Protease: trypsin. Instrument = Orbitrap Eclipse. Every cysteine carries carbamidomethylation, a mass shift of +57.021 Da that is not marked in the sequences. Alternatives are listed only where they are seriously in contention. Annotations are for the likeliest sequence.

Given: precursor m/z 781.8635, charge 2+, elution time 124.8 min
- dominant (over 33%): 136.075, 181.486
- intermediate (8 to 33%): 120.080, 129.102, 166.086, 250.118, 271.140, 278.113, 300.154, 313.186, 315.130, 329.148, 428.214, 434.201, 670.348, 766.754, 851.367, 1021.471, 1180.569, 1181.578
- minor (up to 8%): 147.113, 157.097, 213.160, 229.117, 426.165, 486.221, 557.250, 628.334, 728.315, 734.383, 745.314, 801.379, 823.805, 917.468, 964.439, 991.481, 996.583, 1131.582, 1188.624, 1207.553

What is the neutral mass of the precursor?
A neutral mass of 1561.712 Da follows from (m/z − 1.00728) × 2.

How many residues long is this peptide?
13 residues long.

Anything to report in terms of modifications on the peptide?
No.

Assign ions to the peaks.
y1 at 166.086, y2 at 329.148, b3 at 313.186, b4 at 428.214, b7 at 801.379, b8 at 964.439, b9 at 1021.471, y3-NH3 at 426.165, y6-NH3 at 745.314, GVN internal at 271.140, AQD internal at 315.130, YGVN internal at 434.201, QDLE internal at 486.221, Imm-F at 120.080, Imm-Y at 136.075

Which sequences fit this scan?
1) IAQDLEMYGVNYF | 0.99

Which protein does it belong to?
Moesin (MSN, P26038), residues 194 to 206; it is shared, with other genes numbering 2.